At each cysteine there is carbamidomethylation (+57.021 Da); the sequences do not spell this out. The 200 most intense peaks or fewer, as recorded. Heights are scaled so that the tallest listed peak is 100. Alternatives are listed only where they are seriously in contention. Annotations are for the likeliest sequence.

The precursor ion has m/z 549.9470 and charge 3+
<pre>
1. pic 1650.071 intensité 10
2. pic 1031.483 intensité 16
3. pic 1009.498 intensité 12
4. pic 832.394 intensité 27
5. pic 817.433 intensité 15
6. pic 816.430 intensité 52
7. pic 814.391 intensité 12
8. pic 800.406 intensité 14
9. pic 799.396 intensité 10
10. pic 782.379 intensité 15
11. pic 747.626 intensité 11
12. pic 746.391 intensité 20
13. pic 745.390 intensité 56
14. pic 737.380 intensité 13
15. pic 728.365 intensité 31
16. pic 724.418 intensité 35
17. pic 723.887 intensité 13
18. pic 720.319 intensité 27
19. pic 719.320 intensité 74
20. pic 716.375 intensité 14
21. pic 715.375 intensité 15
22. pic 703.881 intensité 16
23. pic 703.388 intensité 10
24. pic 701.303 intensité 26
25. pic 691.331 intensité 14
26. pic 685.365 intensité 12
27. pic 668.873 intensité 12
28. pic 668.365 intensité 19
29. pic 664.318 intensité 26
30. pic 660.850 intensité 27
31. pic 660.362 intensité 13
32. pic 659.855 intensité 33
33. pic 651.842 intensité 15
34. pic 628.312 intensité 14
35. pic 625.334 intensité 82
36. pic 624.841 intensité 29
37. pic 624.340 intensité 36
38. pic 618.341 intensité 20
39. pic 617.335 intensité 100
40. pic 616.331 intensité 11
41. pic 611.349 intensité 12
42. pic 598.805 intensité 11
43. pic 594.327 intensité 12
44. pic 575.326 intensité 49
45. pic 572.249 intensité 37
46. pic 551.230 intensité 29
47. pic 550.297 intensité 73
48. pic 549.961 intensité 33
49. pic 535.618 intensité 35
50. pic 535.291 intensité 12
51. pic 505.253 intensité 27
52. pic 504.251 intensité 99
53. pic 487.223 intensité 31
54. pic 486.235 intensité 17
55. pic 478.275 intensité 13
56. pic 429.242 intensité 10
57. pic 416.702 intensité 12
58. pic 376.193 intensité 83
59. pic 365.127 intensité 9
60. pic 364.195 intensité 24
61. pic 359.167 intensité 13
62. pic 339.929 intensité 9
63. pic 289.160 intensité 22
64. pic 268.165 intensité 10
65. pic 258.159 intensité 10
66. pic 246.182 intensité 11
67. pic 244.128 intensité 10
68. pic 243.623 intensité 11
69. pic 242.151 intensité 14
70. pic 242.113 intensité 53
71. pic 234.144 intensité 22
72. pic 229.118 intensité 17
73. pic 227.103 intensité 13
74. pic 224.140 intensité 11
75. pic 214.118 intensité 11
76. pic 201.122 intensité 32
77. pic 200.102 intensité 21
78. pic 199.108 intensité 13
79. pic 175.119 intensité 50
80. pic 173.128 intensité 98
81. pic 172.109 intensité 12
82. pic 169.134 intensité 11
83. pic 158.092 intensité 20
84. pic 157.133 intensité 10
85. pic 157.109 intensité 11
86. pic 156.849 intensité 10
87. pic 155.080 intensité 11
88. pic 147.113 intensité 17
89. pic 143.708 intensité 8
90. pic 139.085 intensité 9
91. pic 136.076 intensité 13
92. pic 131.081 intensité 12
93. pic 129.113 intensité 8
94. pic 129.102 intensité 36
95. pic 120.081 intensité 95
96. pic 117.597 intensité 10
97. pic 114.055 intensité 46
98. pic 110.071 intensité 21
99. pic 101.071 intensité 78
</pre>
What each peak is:
175.119 → y1 +R
289.160 → y3 +GG
376.193 → y4 +S
504.251 → y5 +Q
617.335 → y6 +L
745.390 → y7 +Q
816.430 → y8 +A
199.108 → b2 +TP
572.249 → b6
719.320 → b7 +F
832.394 → b8 +L
1031.483 → b10 +AQ
157.109 → y1-18
158.092 → y1-17
359.167 → y4-17
486.235 → y5-18
487.223 → y5-17
243.623 → y5-18^2
728.365 → y7-17
364.195 → y7-18^2
799.396 → y8-17
701.303 → b7-18
814.391 → b8-18
172.109 → int. AQ-28
200.102 → int. AQ
214.118 → int. VGG
242.151 → int. QL
365.127 → int. GCF
101.071 → Imm-Q
120.081 → Imm-F
129.113 → Imm-R
505.253 → y5 isotope
618.341 → y6 isotope
720.319 → b7 isotope
746.391 → y7 isotope
817.433 → y8 isotope
Peptide: TPVGGCFLAQLQSGGR
Posterior probability: 99%
Modifications: only the fixed ones
Chemical formula: C70H114N22O22S
Error: -0.4 ppm
Intensity explained: 47%
Bonds covered: 10 of 15
Source protein: Integrin alpha-IIb (Itga2b, Q9QUM0)
Measured neutral mass: 1646.819 Da
Order not shown by the fragments: T1-P2, V3-C6

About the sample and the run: Sample from Mus musculus. The sample: genotype: wild type; material: spleen; extract: integral membrane fraction (carbonate-extracted); time: adult. Protease: trypsin.